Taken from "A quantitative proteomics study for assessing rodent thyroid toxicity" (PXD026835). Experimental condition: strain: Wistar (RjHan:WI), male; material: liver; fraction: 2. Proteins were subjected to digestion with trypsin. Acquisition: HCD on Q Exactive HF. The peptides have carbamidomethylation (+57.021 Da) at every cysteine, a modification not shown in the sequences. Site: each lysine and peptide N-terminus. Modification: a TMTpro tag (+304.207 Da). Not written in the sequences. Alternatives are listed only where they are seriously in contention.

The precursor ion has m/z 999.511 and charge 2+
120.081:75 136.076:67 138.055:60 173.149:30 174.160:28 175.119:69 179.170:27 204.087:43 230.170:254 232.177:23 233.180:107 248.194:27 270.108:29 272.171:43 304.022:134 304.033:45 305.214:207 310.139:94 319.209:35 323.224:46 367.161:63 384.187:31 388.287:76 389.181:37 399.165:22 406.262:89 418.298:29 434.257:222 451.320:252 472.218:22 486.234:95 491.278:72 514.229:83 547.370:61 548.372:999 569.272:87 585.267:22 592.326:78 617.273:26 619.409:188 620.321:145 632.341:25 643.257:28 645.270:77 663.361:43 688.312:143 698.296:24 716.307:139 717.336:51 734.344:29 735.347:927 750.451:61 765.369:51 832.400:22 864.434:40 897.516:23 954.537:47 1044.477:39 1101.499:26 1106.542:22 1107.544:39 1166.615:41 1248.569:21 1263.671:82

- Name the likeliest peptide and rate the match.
  EGEDPPDGFMAPK (0.99)

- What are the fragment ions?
  immonium F	120.08
PDG internal	270.11
cleaved tag	305.21
DPP internal	310.14
PPDG internal	367.16
a1	406.26
b1	434.26
y1	451.32
b2	491.28
PPDGF internal	514.23
y2	548.37
a3	592.33
y3	619.41
b3	620.32
y9(2+)	632.34
PPDGFM internal	645.27
b4-H2O	717.34
b4	735.35
y4	750.45
b5	832.40
y5	897.52
y6	954.54
b7	1044.48
b8	1101.50
y8	1166.62
b9	1248.57
y9	1263.67

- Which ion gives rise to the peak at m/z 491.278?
  Ion b2 is the peak at m/z 491.278: the first 2 residues (EG), charge 1+.

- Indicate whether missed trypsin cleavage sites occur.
  Count: 0.

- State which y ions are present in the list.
  y1, y2, y3, y4, y5, y6, y8 and y9.

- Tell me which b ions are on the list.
  b1, b2, b3, b4, b5, b7, b8 and b9.